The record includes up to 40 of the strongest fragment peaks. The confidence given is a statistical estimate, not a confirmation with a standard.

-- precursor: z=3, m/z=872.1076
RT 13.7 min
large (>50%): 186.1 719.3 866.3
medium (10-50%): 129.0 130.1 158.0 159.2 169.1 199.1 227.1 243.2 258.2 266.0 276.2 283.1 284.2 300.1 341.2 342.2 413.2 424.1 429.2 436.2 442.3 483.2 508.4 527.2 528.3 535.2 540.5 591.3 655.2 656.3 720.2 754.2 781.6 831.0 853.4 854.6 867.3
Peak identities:
y2	276.2
y3	436.2
y4	535.2
y6	719.3
y13++	781.6
y14++	831.0
b2	186.1
b3	300.1
b13++	754.2
y1-H2O	129.0
y2-H2O	258.2
b2-NH3	169.1
b3-NH3	283.1
a2	158.0
y6 iso1	720.2
Call: NANPEWNQVVNLQIKFPSVC(+57.02)EK
Match probability: 90%
Modifications: carbamidomethylation on C20 | Calculated monoisotopic mass: 2613.3010 Da | Precursor error: +0.0 ppm | Intensity explained: 49% | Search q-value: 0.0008 | Residues the ladder does not order: N1-A2, P4-Q8, V10-Q13, I14-F16, P17-S18, E21-K22

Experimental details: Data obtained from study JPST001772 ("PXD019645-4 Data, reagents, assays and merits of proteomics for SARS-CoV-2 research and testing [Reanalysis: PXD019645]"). Proteins were proteolysed with trypsin. Tandem mass spectra were obtained on Orbitrap Fusion Lumos. Fragment tolerance: 0.5 m/z.